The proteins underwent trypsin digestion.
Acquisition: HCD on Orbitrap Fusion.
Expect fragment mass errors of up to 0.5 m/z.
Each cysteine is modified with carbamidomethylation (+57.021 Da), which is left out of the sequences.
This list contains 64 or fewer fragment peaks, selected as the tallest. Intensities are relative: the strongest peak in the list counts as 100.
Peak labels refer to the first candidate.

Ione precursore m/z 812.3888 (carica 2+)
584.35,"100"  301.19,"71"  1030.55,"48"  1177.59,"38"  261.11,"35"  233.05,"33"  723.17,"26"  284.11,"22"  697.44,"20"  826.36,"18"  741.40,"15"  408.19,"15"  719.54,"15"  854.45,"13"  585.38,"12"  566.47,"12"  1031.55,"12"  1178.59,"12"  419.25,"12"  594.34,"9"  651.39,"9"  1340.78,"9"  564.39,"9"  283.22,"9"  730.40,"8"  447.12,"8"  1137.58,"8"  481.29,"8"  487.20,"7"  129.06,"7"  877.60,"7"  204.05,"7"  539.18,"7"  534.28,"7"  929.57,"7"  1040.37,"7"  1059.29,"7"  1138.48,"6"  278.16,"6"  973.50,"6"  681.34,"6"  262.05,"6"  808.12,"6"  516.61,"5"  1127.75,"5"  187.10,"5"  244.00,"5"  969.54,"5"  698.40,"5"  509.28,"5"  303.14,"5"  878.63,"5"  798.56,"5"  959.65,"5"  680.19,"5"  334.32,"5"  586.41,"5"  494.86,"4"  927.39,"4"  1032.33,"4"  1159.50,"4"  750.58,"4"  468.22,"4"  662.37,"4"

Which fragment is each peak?
y2 +GK 204.05, y3 +P 301.19, y5 +GE 487.20, y6 +P 584.35, y7 +I 697.44, y8 +E 826.36, y9 +F 973.50, y10 +G 1030.55, y11 +F 1177.59, y12 +Y 1340.78, y13++ +P 719.54, b3 +DAP 284.11, b4 +Y 447.12, b5 +F 594.34, b6 +G 651.39, b8 +FE 927.39, b9 +I 1040.37, b10 +P 1137.58, y1-H2O 129.06, y3-H2O 283.22, a4 419.25, y6 isotope 585.38, y7 isotope 698.40, y10 isotope 1031.55, b10 isotope 1138.48, y11 isotope 1178.59

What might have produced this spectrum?
DAPYFGFEIPGEPGK
Conf.: 0.99

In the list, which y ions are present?
y2, y3, y5, y6, y7, y8, y9, y10, y11, y12 and y13.

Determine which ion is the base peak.
Assignment for m/z 584.35: y6, i.e. the last 6 residues (PGEPGK), charge 1+.